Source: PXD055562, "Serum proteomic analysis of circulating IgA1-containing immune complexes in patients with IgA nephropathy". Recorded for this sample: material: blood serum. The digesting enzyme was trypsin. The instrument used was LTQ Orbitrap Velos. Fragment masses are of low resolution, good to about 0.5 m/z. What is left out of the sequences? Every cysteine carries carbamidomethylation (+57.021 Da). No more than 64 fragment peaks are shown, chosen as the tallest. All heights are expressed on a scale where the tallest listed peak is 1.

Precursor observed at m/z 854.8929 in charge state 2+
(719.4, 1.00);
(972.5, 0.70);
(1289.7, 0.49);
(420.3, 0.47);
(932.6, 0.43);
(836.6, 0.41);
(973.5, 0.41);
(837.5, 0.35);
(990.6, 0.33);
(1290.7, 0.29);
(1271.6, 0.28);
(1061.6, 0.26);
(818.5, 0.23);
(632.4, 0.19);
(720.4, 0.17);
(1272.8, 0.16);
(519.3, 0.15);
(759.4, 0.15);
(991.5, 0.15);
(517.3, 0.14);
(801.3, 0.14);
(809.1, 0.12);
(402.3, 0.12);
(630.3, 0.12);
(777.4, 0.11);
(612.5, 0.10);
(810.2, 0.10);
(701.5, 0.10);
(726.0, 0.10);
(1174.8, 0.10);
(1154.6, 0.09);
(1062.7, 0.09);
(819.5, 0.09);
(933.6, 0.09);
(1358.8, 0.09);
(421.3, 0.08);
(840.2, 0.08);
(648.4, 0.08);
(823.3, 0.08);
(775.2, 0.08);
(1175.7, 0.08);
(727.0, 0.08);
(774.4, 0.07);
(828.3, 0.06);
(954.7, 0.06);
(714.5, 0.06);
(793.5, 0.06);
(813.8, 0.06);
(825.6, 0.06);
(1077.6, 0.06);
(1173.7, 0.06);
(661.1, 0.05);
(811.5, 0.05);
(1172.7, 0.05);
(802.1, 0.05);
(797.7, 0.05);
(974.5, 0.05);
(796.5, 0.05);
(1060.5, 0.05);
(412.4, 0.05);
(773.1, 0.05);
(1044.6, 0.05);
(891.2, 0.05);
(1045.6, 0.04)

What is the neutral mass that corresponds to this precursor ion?
1707.771 Da, which is the difference m/z − 1.00728 multiplied by 2.

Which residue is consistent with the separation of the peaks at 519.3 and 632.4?
The spacing of 113.1 matches leucine or isoleucine (L/I), whose residue mass is 113.1.

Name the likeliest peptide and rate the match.
NFRVSDGDWICPDK, probability 99%

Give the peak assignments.
719.4 b6
990.6 y8
818.5 y6
632.4 y5
720.4 b6 isotope
519.3 y4
759.4 b7-NH3
991.5 y8 isotope
517.3 b4
701.5 b6-H2O
819.5 y6 isotope
1077.6 b9
1173.7 b10-NH3
1172.7 b10-H2O
1060.5 b9-NH3

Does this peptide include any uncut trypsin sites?
Yes, 1; the enzyme did not cut after R3.

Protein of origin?
Zinc finger Ran-binding domain-containing protein 2 (ZRANB2, O95218), residues 5 to 18.